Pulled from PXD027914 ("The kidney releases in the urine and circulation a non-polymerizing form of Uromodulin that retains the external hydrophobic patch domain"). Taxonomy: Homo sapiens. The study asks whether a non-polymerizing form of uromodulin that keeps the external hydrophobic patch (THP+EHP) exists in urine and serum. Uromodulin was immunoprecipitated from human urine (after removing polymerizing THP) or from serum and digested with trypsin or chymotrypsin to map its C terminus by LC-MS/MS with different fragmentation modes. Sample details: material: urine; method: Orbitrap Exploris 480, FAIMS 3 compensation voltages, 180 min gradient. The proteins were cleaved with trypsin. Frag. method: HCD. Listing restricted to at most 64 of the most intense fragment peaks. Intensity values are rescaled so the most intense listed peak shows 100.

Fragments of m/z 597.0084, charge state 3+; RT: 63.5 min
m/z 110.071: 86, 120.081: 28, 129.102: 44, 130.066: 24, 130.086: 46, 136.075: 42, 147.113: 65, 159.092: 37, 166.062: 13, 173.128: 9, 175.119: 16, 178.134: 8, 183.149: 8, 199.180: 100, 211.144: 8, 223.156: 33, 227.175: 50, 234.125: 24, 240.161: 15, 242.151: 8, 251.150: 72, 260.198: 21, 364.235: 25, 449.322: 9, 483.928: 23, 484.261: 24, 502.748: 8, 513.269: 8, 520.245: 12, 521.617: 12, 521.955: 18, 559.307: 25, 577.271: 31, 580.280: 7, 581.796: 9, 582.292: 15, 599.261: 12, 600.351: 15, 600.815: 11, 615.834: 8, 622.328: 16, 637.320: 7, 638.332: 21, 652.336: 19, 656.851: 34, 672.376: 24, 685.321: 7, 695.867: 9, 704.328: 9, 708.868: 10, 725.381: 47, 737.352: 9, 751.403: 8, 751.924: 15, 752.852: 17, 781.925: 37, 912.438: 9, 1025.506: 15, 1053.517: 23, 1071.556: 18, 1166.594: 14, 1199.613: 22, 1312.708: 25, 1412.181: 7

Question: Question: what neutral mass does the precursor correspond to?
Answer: Neutral mass: 1788.003 Da; formula: (m/z − 1.00728) × 3.

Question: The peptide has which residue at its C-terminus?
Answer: Residue: lysine (K).

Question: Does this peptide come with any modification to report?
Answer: Modifications to report: none.

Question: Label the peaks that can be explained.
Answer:
110.071  H immonium
129.102  y1-H2O
130.086  y1-NH3
147.113  y1
159.092  W immonium
199.180  a2
223.156  LH-CO internal
227.175  b2
242.151  LQ internal
251.150  LH internal
260.198  y2
364.235  LLH internal
483.928  y12(3+)
484.261  y12(3+) iso1
521.617  y13(3+)
521.955  y13(3+) iso1
600.351  y5
656.851  y11(2+)
672.376  b12(2+)
725.381  y12(2+)
781.925  y13(2+)
1071.556  y9
1199.613  y10
1312.708  y11

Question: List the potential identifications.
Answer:
1. LLLHLQGEREPGWIK	0.99